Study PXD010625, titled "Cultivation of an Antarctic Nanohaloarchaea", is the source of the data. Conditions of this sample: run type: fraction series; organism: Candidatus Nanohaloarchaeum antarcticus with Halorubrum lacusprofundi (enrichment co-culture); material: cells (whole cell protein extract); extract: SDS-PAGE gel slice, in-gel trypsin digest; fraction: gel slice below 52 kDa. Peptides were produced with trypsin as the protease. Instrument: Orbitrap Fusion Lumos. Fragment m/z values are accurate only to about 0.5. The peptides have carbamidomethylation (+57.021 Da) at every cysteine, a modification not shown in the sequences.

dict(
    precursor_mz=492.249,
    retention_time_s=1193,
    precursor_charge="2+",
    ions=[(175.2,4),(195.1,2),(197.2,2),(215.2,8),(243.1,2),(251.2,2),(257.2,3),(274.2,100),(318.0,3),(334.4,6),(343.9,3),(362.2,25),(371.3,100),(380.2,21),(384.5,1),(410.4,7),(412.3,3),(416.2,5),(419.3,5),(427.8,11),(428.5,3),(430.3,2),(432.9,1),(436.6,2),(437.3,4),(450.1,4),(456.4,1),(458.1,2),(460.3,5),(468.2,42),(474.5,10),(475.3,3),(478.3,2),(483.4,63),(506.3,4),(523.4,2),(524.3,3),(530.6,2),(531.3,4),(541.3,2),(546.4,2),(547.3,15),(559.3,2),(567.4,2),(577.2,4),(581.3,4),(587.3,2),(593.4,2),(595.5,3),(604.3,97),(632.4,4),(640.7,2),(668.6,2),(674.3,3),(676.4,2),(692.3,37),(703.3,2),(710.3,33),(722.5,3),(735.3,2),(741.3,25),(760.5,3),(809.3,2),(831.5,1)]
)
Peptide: ELHGSADVR (prob. 0.99)
Formula: C40H66N14O15
Backbone bonds with an ion: 7 of 8
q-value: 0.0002
Residues whose order the peaks leave open: A6-D7
Peaks accounted for: {"175.2": "y1", "215.2": "a2", "257.2": "y2-17", "274.2": "y2", "362.2": "b3-18", "371.3": "y7^2", "380.2": "b3", "427.8": "y8^2", "437.3": "b4", "460.3": "y4", "483.4": "p-18^2", "506.3": "b5-18", "524.3": "b5", "547.3": "y5", "577.2": "b6-18", "587.3": "y6-17", "604.3": "y6", "692.3": "b7-18", "710.3": "b7", "741.3": "y7", "809.3": "b8"}